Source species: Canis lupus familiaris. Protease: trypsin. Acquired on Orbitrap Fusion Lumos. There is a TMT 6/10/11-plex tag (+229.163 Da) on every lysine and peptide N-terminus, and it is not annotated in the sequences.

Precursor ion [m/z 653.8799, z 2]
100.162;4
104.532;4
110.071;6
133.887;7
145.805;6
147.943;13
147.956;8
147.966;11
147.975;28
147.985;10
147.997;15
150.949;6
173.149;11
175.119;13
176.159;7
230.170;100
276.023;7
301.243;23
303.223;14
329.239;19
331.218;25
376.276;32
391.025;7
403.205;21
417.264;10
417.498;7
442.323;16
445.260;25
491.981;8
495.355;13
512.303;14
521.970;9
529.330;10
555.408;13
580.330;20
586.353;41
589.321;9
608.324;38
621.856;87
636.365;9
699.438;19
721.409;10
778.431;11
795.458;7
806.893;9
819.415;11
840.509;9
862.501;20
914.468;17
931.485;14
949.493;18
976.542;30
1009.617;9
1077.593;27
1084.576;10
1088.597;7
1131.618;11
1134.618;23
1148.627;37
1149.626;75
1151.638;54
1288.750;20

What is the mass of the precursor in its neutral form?
By the relation M = (m/z − 1.00728) × 2, M is 1305.745 Da.

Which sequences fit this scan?
TNYIGH[+15.9949]K (fairly high)

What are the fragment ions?
| m/z | ion |
|---|---|
| 230.170 | cleaved tag |
| 586.353 | y3 |
| 608.324 | b3 |
| 376.276 | y1 |
| 976.542 | y6 |
| 445.260 | b2 |
| 331.218 | b1 |
| 862.501 | y5 |
| 580.330 | a3 |
| 699.438 | y4 |
| 512.303 | y2-NH3 |
| 931.485 | b6 |
| 303.223 | a1 |
| 778.431 | b5 |
| 417.264 | a2 |
| 721.409 | b4 |
| 529.330 | y2 |
| 110.071 | H immonium |

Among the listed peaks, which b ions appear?
b1, b2, b3, b4, b5 and b6.

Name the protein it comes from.
Thrombospondin-1 (THBS1, A0A8I3PPU8), residues 544 to 550; the same sequence is also encoded elsewhere (other genes: 2).

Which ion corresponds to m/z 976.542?
The peak at m/z 976.542 is y6: the last 6 residues (NYIGHK), charge 1+.

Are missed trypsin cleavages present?
Count: 0.